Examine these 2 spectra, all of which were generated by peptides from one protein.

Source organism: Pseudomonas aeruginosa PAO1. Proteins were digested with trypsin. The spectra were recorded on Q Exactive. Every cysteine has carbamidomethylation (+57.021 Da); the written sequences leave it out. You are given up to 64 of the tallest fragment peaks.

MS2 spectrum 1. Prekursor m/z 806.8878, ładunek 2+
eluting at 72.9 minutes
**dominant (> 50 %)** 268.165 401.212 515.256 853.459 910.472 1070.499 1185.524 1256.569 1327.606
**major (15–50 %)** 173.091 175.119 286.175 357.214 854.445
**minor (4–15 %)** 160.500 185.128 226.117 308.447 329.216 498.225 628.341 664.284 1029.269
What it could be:
#1 ATIAADCGPQINPER	near certain
Fragment assignments: b2 173.091, y1 175.119, int. IA 185.128, int. PQ 226.117, b3-H2O 268.165, b3 286.175, a4 329.216, b4 357.214, y3 401.212, y4-NH3 498.225, y4 515.256, y5 628.341, y7 853.459, y8 910.472, y9 1070.499, y10 1185.524, y11 1256.569, y12 1327.606

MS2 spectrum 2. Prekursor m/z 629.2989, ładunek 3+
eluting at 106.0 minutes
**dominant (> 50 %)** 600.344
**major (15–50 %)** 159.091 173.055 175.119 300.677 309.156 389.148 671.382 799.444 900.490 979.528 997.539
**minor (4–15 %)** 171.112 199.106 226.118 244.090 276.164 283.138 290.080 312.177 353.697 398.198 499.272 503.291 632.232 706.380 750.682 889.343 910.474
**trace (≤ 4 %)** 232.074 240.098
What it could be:
#1 DGACEVWAPTQAPQVTR	near certain
Fragment assignments: immonium W 159.091, int. PT-CO 171.112, b2 173.055, y1 175.119, int. PT 199.106, int. PQ 226.118, int. AC 232.074, b3 244.090, y2 276.164, int. CE 290.080, y5++ 300.677, int. CEV 389.148, y9++ 499.272, y4 503.291, y5 600.344, b6 632.232, y6 671.382, y7 799.444, b8 889.343, y8 900.490, y9-H2O 979.528, y9 997.539

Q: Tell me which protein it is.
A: Probable aldehyde dehydrogenase (PA2378, Q9I1A1).

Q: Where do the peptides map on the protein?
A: DGACEVWAPTQAPQVTR (378-394), ATIAADCGPQINPER (654-668).

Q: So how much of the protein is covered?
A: They cover 4% of the protein, 32 of its 771 residues.